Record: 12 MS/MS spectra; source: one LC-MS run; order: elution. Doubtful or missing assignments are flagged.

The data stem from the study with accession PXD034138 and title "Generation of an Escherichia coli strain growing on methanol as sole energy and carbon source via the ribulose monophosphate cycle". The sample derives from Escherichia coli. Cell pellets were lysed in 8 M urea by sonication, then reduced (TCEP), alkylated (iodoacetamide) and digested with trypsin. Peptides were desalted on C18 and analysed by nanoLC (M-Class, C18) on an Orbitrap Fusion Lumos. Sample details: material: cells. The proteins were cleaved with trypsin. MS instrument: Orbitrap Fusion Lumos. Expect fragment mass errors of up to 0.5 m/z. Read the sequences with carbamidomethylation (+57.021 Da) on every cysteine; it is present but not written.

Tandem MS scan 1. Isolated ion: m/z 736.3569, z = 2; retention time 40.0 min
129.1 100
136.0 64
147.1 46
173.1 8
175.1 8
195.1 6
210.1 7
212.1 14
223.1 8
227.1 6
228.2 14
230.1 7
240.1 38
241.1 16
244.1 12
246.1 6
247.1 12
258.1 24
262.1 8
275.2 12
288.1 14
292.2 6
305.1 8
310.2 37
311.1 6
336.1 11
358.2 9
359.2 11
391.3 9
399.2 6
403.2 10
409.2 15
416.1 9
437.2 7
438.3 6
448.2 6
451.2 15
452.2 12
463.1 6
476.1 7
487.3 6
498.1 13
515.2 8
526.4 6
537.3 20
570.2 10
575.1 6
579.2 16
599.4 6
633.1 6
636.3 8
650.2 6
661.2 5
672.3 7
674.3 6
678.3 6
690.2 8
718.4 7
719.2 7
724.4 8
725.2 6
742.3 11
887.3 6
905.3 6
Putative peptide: EQYGDDQVKVYK
Estimated confidence: near certain
Backbone bonds with an ion: 7 of 11
Labelled peaks: {"129.1": "y1-H2O", "136.0": "imm(Y)", "147.1": "y1", "240.1": "b2-H2O", "310.2": "y2", "258.1": "b2", "537.3": "y4", "409.2": "y3", "403.2": "b3-H2O", "391.3": "y3-H2O", "636.3": "y5", "690.2": "b6-H2O", "230.1": "a2", "575.1": "b5-H2O", "292.2": "y2-H2O", "526.4": "y9^2"}

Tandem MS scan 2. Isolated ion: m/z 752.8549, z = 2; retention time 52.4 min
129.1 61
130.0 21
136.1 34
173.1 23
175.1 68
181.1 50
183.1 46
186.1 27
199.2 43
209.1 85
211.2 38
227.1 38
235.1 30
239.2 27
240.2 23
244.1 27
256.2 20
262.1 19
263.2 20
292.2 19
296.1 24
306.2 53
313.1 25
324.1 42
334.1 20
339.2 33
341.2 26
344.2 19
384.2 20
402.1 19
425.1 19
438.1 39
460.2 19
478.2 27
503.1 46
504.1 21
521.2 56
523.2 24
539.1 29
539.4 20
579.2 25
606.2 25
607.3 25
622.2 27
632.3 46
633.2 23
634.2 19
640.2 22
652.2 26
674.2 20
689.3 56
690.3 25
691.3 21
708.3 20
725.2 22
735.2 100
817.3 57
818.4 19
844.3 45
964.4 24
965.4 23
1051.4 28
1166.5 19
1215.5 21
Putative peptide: [Gln->pyro-Glu]-QVQDSFGKEAQER
Estimated confidence: near certain
Backbone bonds with an ion: 8 of 12
Labelled peaks: {"175.1": "y1", "817.3": "y7", "503.1": "y4", "183.1": "a2", "632.3": "y5", "211.2": "b2", "339.2": "b3", "1051.4": "y9", "964.4": "y8", "523.2": "b5-H2O", "633.2": "y5 isotope", "504.1": "y4 isotope", "1166.5": "y10", "818.4": "y7 isotope"}

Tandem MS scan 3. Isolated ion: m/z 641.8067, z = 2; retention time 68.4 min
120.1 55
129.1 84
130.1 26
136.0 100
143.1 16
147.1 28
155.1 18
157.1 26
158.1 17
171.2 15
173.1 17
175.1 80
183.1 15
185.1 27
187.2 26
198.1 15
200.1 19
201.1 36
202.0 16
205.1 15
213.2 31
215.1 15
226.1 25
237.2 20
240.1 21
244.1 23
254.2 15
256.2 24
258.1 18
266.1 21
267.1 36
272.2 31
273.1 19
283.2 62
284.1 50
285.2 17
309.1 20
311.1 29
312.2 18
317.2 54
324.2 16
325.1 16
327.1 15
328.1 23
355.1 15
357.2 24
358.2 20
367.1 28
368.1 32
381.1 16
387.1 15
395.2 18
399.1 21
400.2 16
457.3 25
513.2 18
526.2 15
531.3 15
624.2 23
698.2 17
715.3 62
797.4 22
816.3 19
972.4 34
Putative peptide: YFGVTPGEDAAR
Estimated confidence: near certain
Backbone bonds with an ion: 6 of 11
Labelled peaks: {"175.1": "y1", "283.2": "a2", "715.3": "y7", "120.1": "imm(F)", "317.2": "y3", "972.4": "y10", "368.1": "b3", "311.1": "b2", "157.1": "y1-H2O", "816.3": "y8", "698.2": "y7-NH3"}

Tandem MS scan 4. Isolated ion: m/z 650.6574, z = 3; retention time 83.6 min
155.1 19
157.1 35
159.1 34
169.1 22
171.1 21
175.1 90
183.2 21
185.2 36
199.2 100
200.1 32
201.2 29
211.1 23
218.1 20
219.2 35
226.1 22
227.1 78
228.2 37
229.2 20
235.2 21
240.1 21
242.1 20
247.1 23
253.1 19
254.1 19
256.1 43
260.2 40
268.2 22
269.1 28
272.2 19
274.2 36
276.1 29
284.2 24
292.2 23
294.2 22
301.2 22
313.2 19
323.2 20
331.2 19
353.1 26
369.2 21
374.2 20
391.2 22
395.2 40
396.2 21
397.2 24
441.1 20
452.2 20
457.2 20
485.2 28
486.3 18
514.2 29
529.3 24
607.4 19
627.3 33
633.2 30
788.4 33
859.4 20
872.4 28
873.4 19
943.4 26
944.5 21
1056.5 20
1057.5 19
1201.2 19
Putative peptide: ANDTDYGLAAGIVTADLNR
Estimated confidence: very likely
Backbone bonds with an ion: 4 of 18
Labelled peaks: {"175.1": "y1", "157.1": "y1-H2O", "788.4": "y7", "301.2": "b3", "169.1": "b2-NH3", "452.2": "b9-H2O^2", "374.2": "a4", "272.2": "y2-NH3", "607.4": "y12^2"}

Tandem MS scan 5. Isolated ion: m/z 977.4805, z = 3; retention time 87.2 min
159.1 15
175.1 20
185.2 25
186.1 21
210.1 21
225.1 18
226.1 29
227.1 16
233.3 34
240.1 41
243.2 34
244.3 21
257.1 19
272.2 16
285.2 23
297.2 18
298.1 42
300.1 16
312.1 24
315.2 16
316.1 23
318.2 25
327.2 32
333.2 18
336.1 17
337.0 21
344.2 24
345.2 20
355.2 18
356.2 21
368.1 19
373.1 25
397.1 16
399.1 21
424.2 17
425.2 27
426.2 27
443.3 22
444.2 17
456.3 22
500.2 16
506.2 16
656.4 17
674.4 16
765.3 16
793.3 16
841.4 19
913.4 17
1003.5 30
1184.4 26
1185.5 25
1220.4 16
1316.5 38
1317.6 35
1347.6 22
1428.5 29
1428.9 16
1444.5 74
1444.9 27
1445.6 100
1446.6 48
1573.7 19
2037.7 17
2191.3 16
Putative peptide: GKGTVSTESGVLNQQPYGFNTRFEGEK
Estimated confidence: very likely
Backbone bonds with an ion: 10 of 26
Labelled peaks: {"1444.5": "y12", "243.2": "b3", "327.2": "b4-NH3", "1003.5": "b11", "226.1": "b3-NH3", "425.2": "b5-H2O", "1184.4": "y10", "344.2": "b4", "443.3": "b5", "1347.6": "y11", "333.2": "y3", "225.1": "b3-H2O", "424.2": "b9^2", "315.2": "y3-H2O", "674.4": "y11^2", "765.3": "y6"}

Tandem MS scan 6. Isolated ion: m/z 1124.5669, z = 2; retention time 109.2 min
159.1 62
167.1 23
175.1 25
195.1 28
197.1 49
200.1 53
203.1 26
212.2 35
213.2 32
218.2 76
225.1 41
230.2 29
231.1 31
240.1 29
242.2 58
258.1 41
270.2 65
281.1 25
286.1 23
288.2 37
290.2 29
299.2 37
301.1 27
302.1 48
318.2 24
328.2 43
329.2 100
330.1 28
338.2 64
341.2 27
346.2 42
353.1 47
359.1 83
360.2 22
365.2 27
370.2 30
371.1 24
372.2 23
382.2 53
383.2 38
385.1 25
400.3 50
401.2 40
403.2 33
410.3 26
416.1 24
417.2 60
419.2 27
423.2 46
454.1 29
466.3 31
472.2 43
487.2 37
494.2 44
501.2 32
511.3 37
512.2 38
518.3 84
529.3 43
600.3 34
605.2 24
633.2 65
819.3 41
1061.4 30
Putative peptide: GIKTEQLQLDTAMWDTAQAK
Estimated confidence: very likely
Backbone bonds with an ion: 9 of 19
Labelled peaks: {"518.3": "y5", "218.2": "y2", "633.2": "y6", "159.1": "imm(W)", "417.2": "y4", "200.1": "y2-H2O", "382.2": "b4-H2O", "400.3": "b4", "529.3": "b5", "328.2": "y3-H2O", "346.2": "y3", "819.3": "y7", "512.2": "b5-NH3", "511.3": "b5-H2O", "299.2": "b3", "281.1": "b3-H2O"}

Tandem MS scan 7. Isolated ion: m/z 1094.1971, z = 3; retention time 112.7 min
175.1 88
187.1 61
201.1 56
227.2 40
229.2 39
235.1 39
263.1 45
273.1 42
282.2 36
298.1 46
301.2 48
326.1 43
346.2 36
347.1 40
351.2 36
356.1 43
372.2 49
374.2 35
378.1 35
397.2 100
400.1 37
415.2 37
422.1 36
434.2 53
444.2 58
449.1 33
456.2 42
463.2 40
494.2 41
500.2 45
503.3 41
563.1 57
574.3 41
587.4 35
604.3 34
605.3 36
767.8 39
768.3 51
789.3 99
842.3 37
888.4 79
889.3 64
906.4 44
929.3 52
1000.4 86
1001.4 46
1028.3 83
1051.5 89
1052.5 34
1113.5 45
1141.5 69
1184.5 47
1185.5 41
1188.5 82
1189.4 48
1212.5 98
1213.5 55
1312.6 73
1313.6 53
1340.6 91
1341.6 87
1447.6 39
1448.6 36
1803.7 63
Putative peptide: AADREAVESVLAQHGLADCVHYVGQAVSGDR
Estimated confidence: near certain
Backbone bonds with an ion: 17 of 30
Labelled peaks: {"789.3": "y8", "1212.5": "b12", "1340.6": "b13", "1051.5": "y10", "175.1": "y1", "1341.6": "b13 isotope", "1028.3": "b10", "1188.5": "y11", "888.4": "y9", "1141.5": "b11", "1803.7": "y17", "1213.5": "b12 isotope", "434.2": "y4", "929.3": "b9", "768.3": "b15^2", "1189.4": "y11 isotope", "347.1": "y3", "1447.6": "y13", "842.3": "b8", "1448.6": "y13 isotope", "604.3": "y6", "1052.5": "y10 isotope"}

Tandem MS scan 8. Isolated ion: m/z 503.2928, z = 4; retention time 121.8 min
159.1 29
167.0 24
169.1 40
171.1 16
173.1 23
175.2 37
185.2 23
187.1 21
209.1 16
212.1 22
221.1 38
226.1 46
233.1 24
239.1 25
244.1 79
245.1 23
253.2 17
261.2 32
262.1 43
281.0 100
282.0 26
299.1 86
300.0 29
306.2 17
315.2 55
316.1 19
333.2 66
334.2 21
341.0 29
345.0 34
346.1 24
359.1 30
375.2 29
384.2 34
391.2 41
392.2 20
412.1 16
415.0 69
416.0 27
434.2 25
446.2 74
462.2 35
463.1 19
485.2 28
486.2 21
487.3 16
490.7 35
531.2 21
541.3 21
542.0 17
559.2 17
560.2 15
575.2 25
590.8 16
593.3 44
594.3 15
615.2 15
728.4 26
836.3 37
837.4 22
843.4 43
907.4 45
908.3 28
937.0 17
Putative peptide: LQGTAFLVVTHDLQLAKR
Estimated confidence: near certain
Backbone bonds with an ion: 9 of 17
Labelled peaks: {"299.1": "b3", "244.1": "y4^2", "843.4": "y7", "175.2": "y1", "490.7": "y8^2", "728.4": "y6", "541.3": "y9^2", "590.8": "y10^2", "615.2": "y5"}

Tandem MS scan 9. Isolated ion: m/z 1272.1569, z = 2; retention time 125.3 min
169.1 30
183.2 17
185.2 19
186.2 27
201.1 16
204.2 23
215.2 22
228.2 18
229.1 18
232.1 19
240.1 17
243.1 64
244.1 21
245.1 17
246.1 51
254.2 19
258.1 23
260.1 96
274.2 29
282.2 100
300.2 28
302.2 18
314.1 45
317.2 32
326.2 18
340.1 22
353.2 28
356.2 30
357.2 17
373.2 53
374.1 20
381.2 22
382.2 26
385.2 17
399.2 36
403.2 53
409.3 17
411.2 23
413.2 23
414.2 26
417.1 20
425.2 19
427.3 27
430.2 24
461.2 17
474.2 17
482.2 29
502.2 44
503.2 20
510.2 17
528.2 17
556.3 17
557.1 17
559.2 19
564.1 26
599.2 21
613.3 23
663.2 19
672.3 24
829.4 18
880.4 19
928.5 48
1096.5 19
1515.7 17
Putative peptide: VCLELGGKAPAIVM[Oxidation]DDADLELAVK
Estimated confidence: very likely
Backbone bonds with an ion: 9 of 23
Labelled peaks: {"260.1": "b2", "373.2": "b3", "246.1": "y2", "928.5": "b9", "502.2": "b4", "317.2": "y3", "300.2": "y3-NH3", "430.2": "y4", "672.3": "b6 or y6", "413.2": "y4-NH3", "503.2": "b4 isotope", "232.1": "a2", "1096.5": "b11", "559.2": "y5", "229.1": "y2-NH3", "228.2": "y2-H2O", "829.4": "a8", "474.2": "a4"}

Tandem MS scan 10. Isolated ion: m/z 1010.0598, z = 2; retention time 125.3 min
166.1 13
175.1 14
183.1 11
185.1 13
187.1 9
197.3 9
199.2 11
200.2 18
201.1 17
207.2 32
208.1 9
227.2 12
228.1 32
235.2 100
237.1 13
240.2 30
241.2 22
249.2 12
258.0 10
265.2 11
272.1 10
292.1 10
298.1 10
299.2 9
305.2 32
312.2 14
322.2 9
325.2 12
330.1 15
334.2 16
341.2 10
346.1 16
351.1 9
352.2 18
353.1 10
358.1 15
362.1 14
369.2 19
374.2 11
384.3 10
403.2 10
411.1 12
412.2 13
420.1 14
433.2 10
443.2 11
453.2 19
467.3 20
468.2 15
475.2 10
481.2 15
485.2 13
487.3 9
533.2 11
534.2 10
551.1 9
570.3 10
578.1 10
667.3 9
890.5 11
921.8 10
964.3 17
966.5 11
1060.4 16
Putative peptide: EQKVTFLLAVGGGSVLDGTK
Estimated confidence: very likely
Backbone bonds with an ion: 7 of 19
Labelled peaks: {"305.2": "y3", "240.2": "b2-H2O", "467.3": "b4-H2O", "369.2": "b3-NH3", "1060.4": "y12", "358.1": "a3", "420.1": "y4", "485.2": "b4", "890.5": "y10", "533.2": "y5", "258.0": "b2"}

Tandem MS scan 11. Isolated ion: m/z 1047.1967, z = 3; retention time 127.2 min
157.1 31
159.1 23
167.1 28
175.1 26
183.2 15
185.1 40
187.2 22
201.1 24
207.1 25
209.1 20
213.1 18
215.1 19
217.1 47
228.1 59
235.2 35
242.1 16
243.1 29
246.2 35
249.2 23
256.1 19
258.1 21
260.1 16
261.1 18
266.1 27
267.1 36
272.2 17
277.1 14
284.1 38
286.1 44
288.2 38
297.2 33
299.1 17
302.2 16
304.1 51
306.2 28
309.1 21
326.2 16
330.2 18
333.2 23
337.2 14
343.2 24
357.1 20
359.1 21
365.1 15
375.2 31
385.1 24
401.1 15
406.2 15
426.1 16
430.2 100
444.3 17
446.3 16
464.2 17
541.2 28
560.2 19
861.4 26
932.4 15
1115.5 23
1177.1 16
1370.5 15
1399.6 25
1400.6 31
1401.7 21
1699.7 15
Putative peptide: FSSAFSALAETLDNQEEREKLTIEPSVK
Estimated confidence: toss-up
Labelled peaks: {"430.2": "y4", "228.1": "y2-H2O", "304.1": "b3-H2O", "217.1": "b2-H2O", "235.2": "b2", "246.2": "y2", "375.2": "b4-H2O", "541.2": "y5-H2O", "167.1": "y3^2", "861.4": "b23^3", "207.1": "a2", "333.2": "y3", "365.1": "a4"}

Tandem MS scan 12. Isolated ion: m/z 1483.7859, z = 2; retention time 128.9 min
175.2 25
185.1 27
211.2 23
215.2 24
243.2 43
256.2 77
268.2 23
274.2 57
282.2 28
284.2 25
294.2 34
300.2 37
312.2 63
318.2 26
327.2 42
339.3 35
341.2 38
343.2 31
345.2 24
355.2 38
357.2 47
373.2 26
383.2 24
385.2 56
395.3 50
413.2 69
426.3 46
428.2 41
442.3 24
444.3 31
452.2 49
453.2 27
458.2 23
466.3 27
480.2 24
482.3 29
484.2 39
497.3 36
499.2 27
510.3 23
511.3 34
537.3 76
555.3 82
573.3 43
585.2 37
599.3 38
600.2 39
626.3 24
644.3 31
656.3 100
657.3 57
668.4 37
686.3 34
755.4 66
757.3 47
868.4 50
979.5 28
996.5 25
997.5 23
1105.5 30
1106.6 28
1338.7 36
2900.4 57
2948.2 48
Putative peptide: AALESTLAAITESLKEGDAVQLVGFGTFK
Estimated confidence: near certain
Backbone bonds with an ion: 14 of 28
Labelled peaks: {"656.3": "y6", "555.3": "b6-H2O", "256.2": "b3", "755.4": "y7", "657.3": "y6 isotope", "385.2": "b4", "395.3": "y3", "868.4": "y8", "452.2": "y4", "357.2": "a4", "757.3": "b8", "573.3": "b6", "599.3": "y5", "668.4": "b7-H2O", "1338.7": "y13", "294.2": "y2", "686.3": "b7", "444.3": "a5", "1105.5": "y21^2", "979.5": "y9-NH3", "996.5": "y9"}